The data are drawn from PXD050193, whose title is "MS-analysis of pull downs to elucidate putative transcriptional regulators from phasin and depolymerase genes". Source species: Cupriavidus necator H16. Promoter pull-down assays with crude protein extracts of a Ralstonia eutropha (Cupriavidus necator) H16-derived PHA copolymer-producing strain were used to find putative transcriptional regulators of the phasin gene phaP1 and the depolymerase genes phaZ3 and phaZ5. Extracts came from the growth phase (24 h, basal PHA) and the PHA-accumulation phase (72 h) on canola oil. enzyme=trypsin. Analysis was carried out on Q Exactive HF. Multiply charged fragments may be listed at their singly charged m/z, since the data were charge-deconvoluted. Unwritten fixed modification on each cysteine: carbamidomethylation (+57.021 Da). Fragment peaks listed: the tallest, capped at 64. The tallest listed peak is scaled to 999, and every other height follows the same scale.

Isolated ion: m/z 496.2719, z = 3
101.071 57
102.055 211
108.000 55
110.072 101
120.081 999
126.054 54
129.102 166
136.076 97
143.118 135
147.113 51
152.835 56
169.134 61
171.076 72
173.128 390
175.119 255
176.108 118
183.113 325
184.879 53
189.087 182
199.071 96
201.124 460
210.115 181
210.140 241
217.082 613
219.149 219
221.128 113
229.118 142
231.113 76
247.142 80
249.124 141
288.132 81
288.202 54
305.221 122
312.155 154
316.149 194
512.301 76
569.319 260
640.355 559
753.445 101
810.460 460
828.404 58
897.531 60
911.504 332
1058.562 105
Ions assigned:
| m/z | ion |
|---|---|
| 175.119 | y1 +R |
| 288.202 | y2 +I |
| 512.301 | y4 +SH |
| 569.319 | y5 +G |
| 640.355 | y6 +A |
| 753.445 | y7 +I |
| 810.460 | y8 +G |
| 911.504 | y9 +T |
| 1058.562 | y10 +F |
| 201.124 | b2 +IS |
| 183.113 | b2-H2O |
| 312.155 | b3-H2O |
| 173.128 | a2 |
| 189.087 | SE-CO internal |
| 199.071 | SE-H2O internal |
| 217.082 | SE internal |
| 221.128 | FT-CO internal |
| 229.118 | EV internal |
| 231.113 | FT-H2O internal |
| 249.124 | FT internal |
| 316.149 | SEV internal |
| 102.055 | Imm-E |
| 110.072 | Imm-H |
| 120.081 | Imm-F |
Possible sequences:
- ISEVFTGIAGSHIR - very strong, 99%
Modified residues: none; Calculated monoisotopic mass: 1485.7940 Da; Precursor mass error: -0.1 ppm; Matched intensity: 76%; Bonds covered: 10 of 13; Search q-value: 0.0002